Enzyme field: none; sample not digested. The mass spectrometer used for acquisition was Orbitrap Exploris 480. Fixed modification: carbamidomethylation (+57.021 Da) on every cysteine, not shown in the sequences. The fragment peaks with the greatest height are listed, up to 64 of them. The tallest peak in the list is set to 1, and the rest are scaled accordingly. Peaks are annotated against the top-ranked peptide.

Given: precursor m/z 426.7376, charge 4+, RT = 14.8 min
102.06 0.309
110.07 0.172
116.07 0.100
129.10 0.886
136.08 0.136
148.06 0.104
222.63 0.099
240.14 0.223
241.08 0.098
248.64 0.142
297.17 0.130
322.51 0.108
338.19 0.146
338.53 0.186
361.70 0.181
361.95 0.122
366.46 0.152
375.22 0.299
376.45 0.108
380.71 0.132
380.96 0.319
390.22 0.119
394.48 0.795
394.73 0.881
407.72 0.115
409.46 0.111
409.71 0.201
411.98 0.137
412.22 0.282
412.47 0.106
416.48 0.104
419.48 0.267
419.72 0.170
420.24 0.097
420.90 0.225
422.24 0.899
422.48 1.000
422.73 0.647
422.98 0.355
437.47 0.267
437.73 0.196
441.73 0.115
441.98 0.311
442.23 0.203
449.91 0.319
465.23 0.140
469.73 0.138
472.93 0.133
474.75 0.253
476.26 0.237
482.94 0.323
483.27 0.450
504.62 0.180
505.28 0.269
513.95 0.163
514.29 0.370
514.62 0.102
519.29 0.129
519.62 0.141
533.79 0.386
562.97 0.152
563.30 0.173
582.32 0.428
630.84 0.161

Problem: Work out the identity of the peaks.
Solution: 422.48 is prec-NH3⁴⁺, 422.24 is prec-H2O⁴⁺, 422.73 is prec-NH3⁴⁺ M+1, 483.27 is b9²⁺, 582.32 is y11²⁺, 533.79 is y10²⁺, 514.29 is y4, 422.98 is prec-NH3⁴⁺ M+2, 102.06 is Imm-E, 505.28 is y9²⁺, 474.75 is b9-NH3²⁺, 420.90 is y12³⁺, 361.70 is y6-NH3²⁺, 630.84 is y12²⁺, 248.64 is y4-H2O²⁺, 519.62 is b14³⁺, 472.93 is y13³⁺, 322.51 is b9³⁺, 148.06 is y1, 222.63 is b3²⁺

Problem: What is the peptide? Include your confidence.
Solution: MRRPPGGGRPQPRLE - 99%

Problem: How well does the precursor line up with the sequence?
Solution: Calc. m/z 426.7363, error +3.0 ppm.

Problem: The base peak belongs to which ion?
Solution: The peak at m/z 422.48 is assigned to prec-NH3⁴⁺, which represents the whole peptide after loss of ammonia.

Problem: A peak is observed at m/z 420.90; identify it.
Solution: The identity of the m/z 420.90 peak is y12³⁺: the last 12 residues (PPGGGRPQPRLE), charge 3+.

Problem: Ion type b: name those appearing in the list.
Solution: b3, b9 and b14.